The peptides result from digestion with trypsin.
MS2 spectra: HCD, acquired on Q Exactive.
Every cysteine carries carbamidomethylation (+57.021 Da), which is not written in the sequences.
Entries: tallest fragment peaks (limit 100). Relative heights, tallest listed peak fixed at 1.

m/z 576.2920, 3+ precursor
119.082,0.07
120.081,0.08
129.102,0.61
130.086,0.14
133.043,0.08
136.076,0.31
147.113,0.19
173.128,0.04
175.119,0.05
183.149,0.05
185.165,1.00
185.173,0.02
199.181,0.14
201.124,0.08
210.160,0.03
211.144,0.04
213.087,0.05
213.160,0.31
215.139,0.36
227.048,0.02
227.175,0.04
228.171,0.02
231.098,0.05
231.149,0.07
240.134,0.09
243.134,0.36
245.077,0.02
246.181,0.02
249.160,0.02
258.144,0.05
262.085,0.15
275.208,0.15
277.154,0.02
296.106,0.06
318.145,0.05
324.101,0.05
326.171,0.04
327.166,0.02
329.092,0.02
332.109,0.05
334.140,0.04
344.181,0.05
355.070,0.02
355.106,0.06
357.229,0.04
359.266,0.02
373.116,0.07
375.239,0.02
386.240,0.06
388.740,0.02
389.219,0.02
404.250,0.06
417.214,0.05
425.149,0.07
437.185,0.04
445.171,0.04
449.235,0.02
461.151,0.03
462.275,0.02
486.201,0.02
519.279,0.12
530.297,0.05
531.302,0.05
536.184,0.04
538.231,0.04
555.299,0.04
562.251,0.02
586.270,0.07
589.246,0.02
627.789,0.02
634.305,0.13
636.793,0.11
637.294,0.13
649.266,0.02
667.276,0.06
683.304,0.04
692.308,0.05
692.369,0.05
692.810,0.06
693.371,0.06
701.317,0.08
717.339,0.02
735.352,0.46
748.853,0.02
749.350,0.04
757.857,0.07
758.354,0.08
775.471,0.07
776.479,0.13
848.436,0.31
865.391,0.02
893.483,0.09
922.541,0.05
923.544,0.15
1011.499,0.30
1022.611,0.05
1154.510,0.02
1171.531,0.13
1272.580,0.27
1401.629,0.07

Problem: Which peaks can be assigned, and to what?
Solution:
129.102	y1-H2O+
130.086	y1-NH3+
133.043	imm C(cam)
136.076	imm Y
147.113	y1+
185.165	a2+
199.181	internal II-CO
213.087	internal ET-H2O
213.160	b2+
215.139	internal LT
227.175	internal II
231.098	internal ET
240.134	internal EK-H2O
243.134	internal IE
245.077	internal DE
249.160	internal YL-CO
258.144	internal EK
262.085	internal TC
275.208	y2+
277.154	internal YL
296.106	internal CY-CO
324.101	internal CY
326.171	internal IET-H2O
332.109	internal TDD
344.181	internal IET
386.240	y3-H2O+
404.250	y3+
425.149	internal TCY
437.185	internal CYL
461.151	internal TDDE
519.279	y4+
538.231	internal TCYL
586.270	y9++
627.789	y10-H2O++
634.305	y5+
636.793	y10++
637.294	y10++ M+1
692.308	y11-H2O++
692.810	y11-H2O++ M+1
701.317	y11++
717.339	y6-H2O+
735.352	y6+
748.853	y12-H2O++
749.350	y12-NH3++
757.857	y12++
758.354	y12++ M+1
848.436	y7+
1011.499	y8+
1154.510	y9-NH3+
1171.531	y9+
1272.580	y10+
1401.629	y11+

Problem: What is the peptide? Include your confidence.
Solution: VIIETCYLTDDEKK
Assignment confidence: almost certain, 99%

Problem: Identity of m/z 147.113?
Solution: m/z 147.113 is labelled y1+, which refers to the last residue (K), charge 1+.

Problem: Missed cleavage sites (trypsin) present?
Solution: Yes; the enzyme missed 1, after K13.